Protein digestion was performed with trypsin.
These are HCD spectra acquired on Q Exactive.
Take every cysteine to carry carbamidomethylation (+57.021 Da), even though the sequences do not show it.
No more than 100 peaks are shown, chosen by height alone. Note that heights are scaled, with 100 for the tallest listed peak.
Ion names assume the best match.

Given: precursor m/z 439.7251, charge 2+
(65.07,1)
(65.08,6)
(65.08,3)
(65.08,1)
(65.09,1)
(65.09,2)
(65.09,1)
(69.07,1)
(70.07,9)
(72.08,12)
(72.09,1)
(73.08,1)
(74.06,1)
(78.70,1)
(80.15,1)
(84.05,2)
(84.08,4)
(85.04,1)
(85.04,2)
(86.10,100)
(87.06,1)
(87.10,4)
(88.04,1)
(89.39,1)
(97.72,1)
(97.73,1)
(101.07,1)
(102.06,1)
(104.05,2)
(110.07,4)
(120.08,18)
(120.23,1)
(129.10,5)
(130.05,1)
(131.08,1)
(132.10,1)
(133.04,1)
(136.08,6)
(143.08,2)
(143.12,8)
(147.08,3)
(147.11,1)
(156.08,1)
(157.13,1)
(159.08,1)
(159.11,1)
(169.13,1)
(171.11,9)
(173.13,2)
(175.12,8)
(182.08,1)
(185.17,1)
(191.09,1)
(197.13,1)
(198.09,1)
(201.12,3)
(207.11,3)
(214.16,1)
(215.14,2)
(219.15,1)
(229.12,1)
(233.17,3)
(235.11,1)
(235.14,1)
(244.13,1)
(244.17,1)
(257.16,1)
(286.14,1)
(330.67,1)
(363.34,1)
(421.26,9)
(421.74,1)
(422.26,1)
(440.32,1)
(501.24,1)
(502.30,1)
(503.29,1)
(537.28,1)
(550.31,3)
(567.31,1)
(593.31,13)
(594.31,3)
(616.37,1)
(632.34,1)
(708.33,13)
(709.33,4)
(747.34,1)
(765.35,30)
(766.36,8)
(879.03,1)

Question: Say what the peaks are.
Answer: 175.12 is y1; 421.26 is y3; 593.31 is y5; 708.33 is y6; 765.35 is y7; 171.11 is b2; 286.14 is b3; 257.16 is y2-NH3; 747.34 is y7-H2O; 143.12 is a2; 72.08 is Imm-V; 86.10 is Imm-L/I; 88.04 is Imm-D; 120.08 is Imm-F; 73.08 is Imm-V 13C; 87.10 is Imm-L/I 13C; 422.26 is y3 13C; 594.31 is y5 13C; 766.36 is y7 13C

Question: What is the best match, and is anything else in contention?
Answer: LGDGDFVR
ID confidence: confident, 98%

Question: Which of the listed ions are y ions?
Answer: y1, y3, y5, y6 and y7.

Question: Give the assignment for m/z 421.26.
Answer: The identity of the m/z 421.26 peak is y3: the last 3 residues (FVR), charge 1+.